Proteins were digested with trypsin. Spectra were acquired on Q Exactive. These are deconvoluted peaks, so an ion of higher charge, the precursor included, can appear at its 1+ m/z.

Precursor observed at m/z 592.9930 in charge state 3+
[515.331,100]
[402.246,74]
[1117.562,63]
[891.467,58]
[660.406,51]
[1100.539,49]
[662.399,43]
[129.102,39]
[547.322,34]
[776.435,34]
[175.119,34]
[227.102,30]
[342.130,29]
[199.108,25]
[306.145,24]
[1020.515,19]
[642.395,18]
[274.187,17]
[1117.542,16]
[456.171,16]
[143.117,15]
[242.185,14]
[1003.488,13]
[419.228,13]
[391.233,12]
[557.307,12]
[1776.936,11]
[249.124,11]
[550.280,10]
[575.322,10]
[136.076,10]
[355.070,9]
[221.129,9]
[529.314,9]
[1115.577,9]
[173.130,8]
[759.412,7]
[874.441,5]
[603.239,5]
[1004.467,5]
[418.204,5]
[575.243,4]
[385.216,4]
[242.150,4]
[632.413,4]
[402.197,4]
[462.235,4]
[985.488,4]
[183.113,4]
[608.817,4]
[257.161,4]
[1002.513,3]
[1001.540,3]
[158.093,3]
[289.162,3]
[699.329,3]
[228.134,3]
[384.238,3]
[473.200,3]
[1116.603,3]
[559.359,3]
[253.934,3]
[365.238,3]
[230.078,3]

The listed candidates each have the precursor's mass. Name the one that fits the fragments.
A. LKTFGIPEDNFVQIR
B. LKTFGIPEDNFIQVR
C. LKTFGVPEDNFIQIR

B - LKTFGIPEDNFIQVR.

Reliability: confident
Marked peaks: 175.119 y(1) | 274.187 y(2) | 402.246 y(3) | 515.331 y(4) | 662.399 y(5) | 776.435 y(6) | 891.467 y(7) | 1020.515 y(8) | 1117.562 y(9) | 242.185 b(2) | 547.322 b(5) | 660.406 b(6) | 1001.540 b(9) | 1115.577 b(10) | 158.093 y(1)-17 | 257.161 y(2)-17 | 384.238 y(3)-18 | 385.216 y(3)-17 | 759.412 y(6)-17 | 874.441 y(7)-17 | 1002.513 y(8)-18 | 1003.488 y(8)-17 | 1100.539 y(9)-17 | 550.280 y(9)-18(2+) | 529.314 b(5)-18 | 642.395 b(6)-18 | 632.413 a(6) | 199.108 int(PE-28) | 221.129 int(TF-28) | 227.102 int(PE) | 228.134 int(QV) | 230.078 int(DN) | 242.150 int(IQ) | 249.124 int(TF) | 306.145 int(TFG) | 342.130 int(PED) | 419.228 int(TFGI) | 456.171 int(PEDN) | 603.239 int(PEDNF)